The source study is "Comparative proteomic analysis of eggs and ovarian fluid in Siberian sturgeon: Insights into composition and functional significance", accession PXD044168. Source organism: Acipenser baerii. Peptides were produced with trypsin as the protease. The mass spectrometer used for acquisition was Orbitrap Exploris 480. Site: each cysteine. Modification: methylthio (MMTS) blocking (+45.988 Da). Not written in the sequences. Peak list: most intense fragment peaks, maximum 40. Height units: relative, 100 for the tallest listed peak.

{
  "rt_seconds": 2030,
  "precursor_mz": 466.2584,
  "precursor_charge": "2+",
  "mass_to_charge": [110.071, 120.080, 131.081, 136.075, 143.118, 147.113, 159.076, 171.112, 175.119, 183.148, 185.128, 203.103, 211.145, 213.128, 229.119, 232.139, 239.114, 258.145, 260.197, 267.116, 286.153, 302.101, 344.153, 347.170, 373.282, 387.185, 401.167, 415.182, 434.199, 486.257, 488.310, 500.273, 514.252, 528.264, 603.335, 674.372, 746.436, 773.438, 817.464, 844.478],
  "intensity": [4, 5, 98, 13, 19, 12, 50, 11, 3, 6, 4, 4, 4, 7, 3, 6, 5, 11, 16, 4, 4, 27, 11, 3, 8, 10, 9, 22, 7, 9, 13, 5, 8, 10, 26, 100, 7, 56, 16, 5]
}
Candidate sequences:
  SAVADDLLK (confidence 99%)
Modified residues: none
Chemical formula: C40H70N10O15
Error: +0.0 ppm
Share of listed intensity explained: 76%
Backbone bonds with an ion: 8 of 8
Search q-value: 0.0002
Order taken from the database: none
What each peak is:
131.081 → a_2
143.118 → int(AV-CO)
147.113 → y_1
159.076 → b_2
171.112 → int(AV)
229.119 → int(DL)
258.145 → b_3
260.197 → y_2
302.101 → int(ADD)
373.282 → y_3
401.167 → int(VADD)
415.182 → int(ADDL)
488.310 → y_4
603.335 → y_5
674.372 → y_6
773.438 → y_7
844.478 → y_8